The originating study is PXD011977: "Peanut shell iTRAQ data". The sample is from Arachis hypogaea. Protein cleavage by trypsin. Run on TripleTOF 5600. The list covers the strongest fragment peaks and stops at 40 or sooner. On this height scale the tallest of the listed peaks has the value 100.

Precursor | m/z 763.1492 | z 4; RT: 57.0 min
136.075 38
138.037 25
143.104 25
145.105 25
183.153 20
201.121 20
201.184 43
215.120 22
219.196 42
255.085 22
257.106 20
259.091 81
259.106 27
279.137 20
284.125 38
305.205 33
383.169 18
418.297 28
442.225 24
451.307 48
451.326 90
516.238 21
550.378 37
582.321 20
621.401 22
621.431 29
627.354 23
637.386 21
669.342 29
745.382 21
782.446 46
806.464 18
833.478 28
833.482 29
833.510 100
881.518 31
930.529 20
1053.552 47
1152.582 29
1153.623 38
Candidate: [iTRAQ8plex]-NYSLVDGVIMNTFTDLEPDAVK[iTRAQ8plex] (very likely, 90%)
Monoisotopic mass: 3048.5939 Da | Precursor error: -8.6 ppm | Explained intensity: 38% | Bond coverage: 9 of 21 | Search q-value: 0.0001 | Source protein: Glycosyltransferase (Ahy_A02g009525, A0A445EHA2) | Measured neutral mass: 3048.568 Da
Annotation:
136.075 38 immonium Y
138.037 25 ?
143.104 25 ?
145.105 25 ?
183.153 20 ?
201.121 20 ?
201.184 43 ?
215.120 22 ?
219.196 42 ?
255.085 22 ?
257.106 20 ?
259.091 81 ?
259.106 27 ?
279.137 20 ?
284.125 38 internal PDA
305.205 33 ?
383.169 18 ?
418.297 28 ?
442.225 24 ?
451.307 48 ?
451.326 90 y1
516.238 21 ?
550.378 37 y2
582.321 20 b2
621.401 22 ?
621.431 29 y3
627.354 23 ?
637.386 21 ?
669.342 29 b3
745.382 21 ?
782.446 46 b4
806.464 18 ?
833.478 28 ?
833.482 29 ?
833.510 100 y5
881.518 31 b5
930.529 20 ?
1053.552 47 b7
1152.582 29 ?
1153.623 38 ?